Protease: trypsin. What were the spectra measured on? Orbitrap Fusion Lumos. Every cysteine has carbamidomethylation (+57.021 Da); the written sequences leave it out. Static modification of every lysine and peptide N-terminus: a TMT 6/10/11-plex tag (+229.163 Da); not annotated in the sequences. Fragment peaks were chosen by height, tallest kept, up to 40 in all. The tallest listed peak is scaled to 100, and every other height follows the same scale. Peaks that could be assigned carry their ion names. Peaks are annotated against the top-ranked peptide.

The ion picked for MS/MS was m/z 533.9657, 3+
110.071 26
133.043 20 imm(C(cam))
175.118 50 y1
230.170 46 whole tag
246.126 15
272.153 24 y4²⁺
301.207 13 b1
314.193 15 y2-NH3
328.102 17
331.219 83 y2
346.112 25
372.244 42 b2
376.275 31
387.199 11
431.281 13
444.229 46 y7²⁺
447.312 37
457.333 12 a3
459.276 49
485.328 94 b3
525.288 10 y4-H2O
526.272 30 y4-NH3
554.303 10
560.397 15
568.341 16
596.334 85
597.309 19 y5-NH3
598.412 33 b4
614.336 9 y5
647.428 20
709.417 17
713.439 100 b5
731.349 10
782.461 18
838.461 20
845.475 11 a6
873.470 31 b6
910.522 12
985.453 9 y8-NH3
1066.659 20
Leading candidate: AALIDCLAPDRR (0.99)
Mods: only the fixed ones | Calculated mass: 1598.8766 Da | Precursor error: -0.8 ppm | Bonds covered: 10 of 11 | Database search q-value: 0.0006 | Precursor neutral mass: 1598.875 Da